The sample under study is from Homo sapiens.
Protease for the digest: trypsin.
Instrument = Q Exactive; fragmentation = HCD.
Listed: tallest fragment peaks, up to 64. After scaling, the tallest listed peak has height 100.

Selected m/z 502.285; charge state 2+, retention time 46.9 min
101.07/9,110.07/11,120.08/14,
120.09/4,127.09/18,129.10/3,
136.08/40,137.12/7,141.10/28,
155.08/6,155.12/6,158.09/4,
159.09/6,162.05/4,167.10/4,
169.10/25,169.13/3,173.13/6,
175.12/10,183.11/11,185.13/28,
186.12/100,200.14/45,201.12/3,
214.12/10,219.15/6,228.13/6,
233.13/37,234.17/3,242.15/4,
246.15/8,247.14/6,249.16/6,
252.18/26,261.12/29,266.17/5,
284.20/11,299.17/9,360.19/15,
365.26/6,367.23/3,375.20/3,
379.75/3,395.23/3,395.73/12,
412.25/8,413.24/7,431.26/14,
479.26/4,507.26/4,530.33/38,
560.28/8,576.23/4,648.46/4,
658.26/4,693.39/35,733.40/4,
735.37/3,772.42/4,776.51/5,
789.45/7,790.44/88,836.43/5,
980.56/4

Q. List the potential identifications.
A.
#1 NVPYVFVR(+10) (confidence 0.99)

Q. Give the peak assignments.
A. a2 (186.12), y6 (790.44), imm. Y (136.08), y4 (530.33), int(PY-28) (233.13), y5 (693.39), int(PY) (261.12), y1 (185.13), int(VPY) (360.19), imm. F (120.08), y3 (431.26), y6(2+) (395.73), y2 (284.20), b2 (214.12), int(VF) (247.14), int(VF-28) (219.15), int(PYVF) (507.26)

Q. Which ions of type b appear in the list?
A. b2.

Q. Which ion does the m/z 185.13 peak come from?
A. The peak at m/z 185.13 is assigned to y1, which represents the last residue (R), charge 1+.